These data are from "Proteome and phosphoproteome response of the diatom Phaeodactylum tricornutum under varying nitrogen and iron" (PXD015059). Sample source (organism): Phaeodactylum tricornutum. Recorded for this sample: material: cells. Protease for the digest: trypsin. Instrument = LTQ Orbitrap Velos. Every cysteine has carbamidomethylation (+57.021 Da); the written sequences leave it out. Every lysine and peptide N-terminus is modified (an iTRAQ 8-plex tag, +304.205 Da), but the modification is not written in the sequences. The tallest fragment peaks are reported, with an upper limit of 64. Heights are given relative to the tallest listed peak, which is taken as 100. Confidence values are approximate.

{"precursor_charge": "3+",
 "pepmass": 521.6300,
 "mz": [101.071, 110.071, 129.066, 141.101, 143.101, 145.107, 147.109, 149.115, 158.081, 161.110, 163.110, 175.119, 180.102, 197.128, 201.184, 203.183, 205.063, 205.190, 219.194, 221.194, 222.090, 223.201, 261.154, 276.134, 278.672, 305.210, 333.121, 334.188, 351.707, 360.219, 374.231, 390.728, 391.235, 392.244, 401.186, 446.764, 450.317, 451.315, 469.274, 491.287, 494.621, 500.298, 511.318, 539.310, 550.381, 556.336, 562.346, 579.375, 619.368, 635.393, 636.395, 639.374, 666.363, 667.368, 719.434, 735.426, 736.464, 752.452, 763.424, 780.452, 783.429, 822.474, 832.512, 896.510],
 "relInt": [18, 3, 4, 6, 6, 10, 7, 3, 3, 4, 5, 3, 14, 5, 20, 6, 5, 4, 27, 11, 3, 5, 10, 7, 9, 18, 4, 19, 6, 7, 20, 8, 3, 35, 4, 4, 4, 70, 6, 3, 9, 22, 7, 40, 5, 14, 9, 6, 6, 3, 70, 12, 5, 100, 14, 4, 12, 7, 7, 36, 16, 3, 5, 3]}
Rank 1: SFQLM[Oxidation]GQK
Assignment confidence: 0.99
Lower-ranked matches: none in contention
Modified residues: oxidation on M5 | Chemical formula: C55[13C]14H115N17[15N]2O19S | Theoretical neutral mass: 1561.8748 Da | Precursor mass error: -4.2 ppm | Cleavages seen: 7 of 7 | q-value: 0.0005 | Organism: Phaeodactylum tricornutum | Observed mass: 1561.868 Da | Stretches of unproven order: none
Fragment assignments: Imm-Q at 101.07 | internal M[Oxidation]G at 205.06 | internal FQ at 276.13 | tag ion at 305.21 | internal M[Oxidation]GQ at 333.12 | b1 at 392.24 | y1 at 451.32 | prec-CH4SO(3+) at 500.30 | a2 at 511.32 | b2 at 539.31 | y2-NH3 at 562.35 | y2 at 579.38 | y3-NH3 at 619.37 | y3 at 636.40 | a3 at 639.37 | b3 at 667.37 | y4-CH4SO at 719.43 | a4 at 752.45 | b4-NH3 at 763.42 | b4 at 780.45 | y4 at 783.43 | y5-CH4SO at 832.51 | y5 at 896.51